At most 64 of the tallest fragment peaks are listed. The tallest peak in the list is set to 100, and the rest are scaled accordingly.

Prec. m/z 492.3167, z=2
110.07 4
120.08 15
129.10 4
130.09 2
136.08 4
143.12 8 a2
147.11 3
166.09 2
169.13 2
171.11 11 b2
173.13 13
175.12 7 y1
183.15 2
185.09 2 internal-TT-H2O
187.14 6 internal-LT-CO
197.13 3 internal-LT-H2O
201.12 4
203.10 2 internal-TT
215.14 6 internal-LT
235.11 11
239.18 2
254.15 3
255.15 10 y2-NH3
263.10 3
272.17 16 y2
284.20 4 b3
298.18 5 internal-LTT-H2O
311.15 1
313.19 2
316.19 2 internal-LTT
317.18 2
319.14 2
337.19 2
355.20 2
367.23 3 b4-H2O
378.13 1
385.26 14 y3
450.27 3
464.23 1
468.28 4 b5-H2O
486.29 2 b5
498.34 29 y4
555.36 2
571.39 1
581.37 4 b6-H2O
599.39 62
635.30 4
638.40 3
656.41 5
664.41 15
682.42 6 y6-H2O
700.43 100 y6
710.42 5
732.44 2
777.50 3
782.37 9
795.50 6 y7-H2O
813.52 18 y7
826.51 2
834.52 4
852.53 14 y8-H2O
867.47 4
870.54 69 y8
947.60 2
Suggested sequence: LGLTTLIPR, probability 0.99
Formula: C45H82N12O12 | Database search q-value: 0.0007 | Order taken from the database: none

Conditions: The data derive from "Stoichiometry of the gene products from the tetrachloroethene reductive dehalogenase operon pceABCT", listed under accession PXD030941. Protein digestion was performed with trypsin. The measurements were made on Orbitrap Exploris 480.